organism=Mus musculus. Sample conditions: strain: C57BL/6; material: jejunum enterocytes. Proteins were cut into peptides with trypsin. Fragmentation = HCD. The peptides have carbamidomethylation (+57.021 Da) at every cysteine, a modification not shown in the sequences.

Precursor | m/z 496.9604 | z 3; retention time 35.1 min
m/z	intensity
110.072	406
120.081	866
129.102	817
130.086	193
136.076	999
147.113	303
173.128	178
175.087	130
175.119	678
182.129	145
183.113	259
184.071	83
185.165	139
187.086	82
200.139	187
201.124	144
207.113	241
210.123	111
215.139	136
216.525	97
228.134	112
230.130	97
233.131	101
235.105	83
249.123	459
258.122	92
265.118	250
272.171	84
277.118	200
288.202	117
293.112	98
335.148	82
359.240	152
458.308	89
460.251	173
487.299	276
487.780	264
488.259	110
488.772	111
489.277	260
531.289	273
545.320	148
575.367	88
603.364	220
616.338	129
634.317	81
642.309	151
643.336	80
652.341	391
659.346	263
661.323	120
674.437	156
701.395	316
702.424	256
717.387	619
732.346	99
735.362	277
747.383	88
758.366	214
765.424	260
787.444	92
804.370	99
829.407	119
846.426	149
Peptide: RYIGIVKQAGLDR (confidence 99%)
Modifications: none
Molecular formula: C66H113N21O18
Calculated monoisotopic mass: 1487.8572 Da
Error: +1.4 ppm
Bonds covered: 6 of 12
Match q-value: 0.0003
Taxon: Mus musculus
Neutral mass: 1487.859 Da
Assigned peaks:
110.072	406	n/a
120.081	866	n/a
129.102	817	n/a
130.086	193	n/a
136.076	999	Imm-Y
147.113	303	n/a
173.128	178	n/a
175.087	130	n/a
175.119	678	y1+
182.129	145	n/a
183.113	259	n/a
184.071	83	n/a
185.165	139	n/a
187.086	82	n/a
200.139	187	n/a
201.124	144	n/a
207.113	241	n/a
210.123	111	n/a
215.139	136	n/a
216.525	97	n/a
228.134	112	n/a
230.130	97	n/a
233.131	101	n/a
235.105	83	n/a
249.123	459	n/a
258.122	92	n/a
265.118	250	n/a
272.171	84	n/a
277.118	200	n/a
288.202	117	n/a
293.112	98	n/a
335.148	82	n/a
359.240	152	n/a
458.308	89	n/a
460.251	173	y4+
487.299	276	n/a
487.780	264	n/a
488.259	110	n/a
488.772	111	n/a
489.277	260	n/a
531.289	273	y5+
545.320	148	n/a
575.367	88	a5+
603.364	220	b5+
616.338	129	n/a
634.317	81	n/a
642.309	151	n/a
643.336	80	n/a
652.341	391	n/a
659.346	263	y6+
661.323	120	n/a
674.437	156	a6+
701.395	316	n/a
702.424	256	b6+
717.387	619	n/a
732.346	99	n/a
735.362	277	n/a
747.383	88	n/a
758.366	214	n/a
765.424	260	n/a
787.444	92	y7+
804.370	99	n/a
829.407	119	n/a
846.426	149	n/a